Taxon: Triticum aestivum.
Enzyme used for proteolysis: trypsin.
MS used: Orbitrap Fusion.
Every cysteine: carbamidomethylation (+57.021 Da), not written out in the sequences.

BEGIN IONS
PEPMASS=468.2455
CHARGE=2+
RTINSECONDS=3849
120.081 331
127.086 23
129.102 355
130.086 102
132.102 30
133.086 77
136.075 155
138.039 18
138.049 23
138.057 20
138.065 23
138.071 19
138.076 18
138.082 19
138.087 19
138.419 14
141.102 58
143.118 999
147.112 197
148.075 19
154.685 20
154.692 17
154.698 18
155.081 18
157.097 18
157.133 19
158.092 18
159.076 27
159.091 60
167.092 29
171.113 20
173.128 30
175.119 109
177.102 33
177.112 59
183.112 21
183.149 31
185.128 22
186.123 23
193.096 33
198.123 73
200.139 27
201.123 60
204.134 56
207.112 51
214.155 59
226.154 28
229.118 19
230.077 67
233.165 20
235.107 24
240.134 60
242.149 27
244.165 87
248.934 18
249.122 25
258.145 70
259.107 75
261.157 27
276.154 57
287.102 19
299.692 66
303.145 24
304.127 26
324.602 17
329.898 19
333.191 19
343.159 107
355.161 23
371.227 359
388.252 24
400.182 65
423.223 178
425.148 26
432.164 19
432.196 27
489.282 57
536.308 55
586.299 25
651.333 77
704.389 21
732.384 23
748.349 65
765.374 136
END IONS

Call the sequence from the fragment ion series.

Precursor record: m/z 468.2455 | charge 2+ | neutral mass 934.476 Da.

y series (read from the C-terminus; start 19.018, water plus a proton):
y1 147.112: +128.094 = K
y2 276.154: +129.042 = E
y3 423.223: +147.069 = F
y4 536.308: +113.085 = L/I
Gap from the last y ion to MH+: 399.18 = residues left unassigned

Series: b; read from: N-terminus; start: a proton (1.007):
b2 229.118: +228.111 = a gap, perhaps D + L/I, or E + V, or M + P
b3 343.159: +114.041 = N
b4 400.182: +57.023 = G

These singly charged ions give only part of the sequence: {228.111}NGLFEK. Each L may be isoleucine.

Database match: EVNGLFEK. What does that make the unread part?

EV weighs 228.111, for the gap of 228.111.
Total: 934.476 Da calculated, 934.476 Da from the precursor.

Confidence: 0.98
Fragment matches: 147.112: y1 +K | 276.154: y2 +E | 423.223: y3 +F | 536.308: y4 +L | 229.118: b2 +EV | 343.159: b3 +N | 400.182: b4 +G | 129.102: y1-H2O | 130.086: y1-NH3 | 258.145: y2-H2O | 201.123: a2 | 120.081: immonium F